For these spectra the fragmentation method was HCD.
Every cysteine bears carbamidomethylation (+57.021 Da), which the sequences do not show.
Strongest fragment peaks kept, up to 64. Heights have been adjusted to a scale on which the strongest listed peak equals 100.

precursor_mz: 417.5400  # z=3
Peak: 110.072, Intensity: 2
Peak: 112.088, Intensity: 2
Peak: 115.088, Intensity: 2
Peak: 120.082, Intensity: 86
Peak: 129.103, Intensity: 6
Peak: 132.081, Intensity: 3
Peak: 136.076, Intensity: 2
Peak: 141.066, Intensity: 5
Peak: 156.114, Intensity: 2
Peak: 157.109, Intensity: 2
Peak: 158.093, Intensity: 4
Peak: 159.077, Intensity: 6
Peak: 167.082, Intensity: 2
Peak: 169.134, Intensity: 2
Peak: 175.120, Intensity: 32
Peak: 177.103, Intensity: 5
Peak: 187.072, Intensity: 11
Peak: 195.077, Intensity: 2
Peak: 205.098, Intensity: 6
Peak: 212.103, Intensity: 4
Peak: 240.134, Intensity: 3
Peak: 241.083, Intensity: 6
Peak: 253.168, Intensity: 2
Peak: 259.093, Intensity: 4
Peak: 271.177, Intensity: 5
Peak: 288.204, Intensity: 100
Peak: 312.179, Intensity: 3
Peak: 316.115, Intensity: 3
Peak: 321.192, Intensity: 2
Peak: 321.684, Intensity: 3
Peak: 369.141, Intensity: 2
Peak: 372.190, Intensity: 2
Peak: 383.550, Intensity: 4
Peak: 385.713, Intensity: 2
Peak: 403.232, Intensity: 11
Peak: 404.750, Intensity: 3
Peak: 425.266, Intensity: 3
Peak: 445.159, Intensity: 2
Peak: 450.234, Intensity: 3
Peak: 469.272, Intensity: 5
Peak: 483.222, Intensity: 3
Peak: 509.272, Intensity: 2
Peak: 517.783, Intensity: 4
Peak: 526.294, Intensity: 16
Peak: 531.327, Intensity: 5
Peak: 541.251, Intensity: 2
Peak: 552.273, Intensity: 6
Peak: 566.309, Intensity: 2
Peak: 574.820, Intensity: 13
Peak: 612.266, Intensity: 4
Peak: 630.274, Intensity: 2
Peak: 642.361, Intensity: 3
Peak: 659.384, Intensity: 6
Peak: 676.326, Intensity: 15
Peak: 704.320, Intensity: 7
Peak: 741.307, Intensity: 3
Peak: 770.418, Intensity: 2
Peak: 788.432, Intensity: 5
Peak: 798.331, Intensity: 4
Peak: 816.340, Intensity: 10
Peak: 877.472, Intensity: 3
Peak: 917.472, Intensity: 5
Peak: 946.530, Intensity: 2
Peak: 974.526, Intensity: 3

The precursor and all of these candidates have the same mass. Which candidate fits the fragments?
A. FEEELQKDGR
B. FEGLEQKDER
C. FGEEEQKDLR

C
How many b and y ions match? 2 for A, 4 for B and 9 for C.

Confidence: very strong
Peak identities: 112.088 -> immonium R-NH3, 120.082 -> immonium F, 157.109 -> y1-H2O, 158.093 -> y1-NH3, 159.077 -> int GE-CO, 175.120 -> y1, 177.103 -> a2, 187.072 -> int GE, 205.098 -> b2, 241.083 -> int EE-H2O, 259.093 -> int EE, 271.177 -> y2-NH3, 288.204 -> y2, 316.115 -> int GEE, 321.192 -> y5-H2O²⁺, 321.684 -> y5-NH3²⁺, 372.190 -> int QKD, 385.713 -> y6-H2O²⁺, 403.232 -> y3, 445.159 -> int GEEE, 450.234 -> y7-H2O²⁺, 531.327 -> y4, 552.273 -> y9²⁺, 642.361 -> y5-NH3, 659.384 -> y5, 770.418 -> y6-H2O, 788.432 -> y6, 917.472 -> y7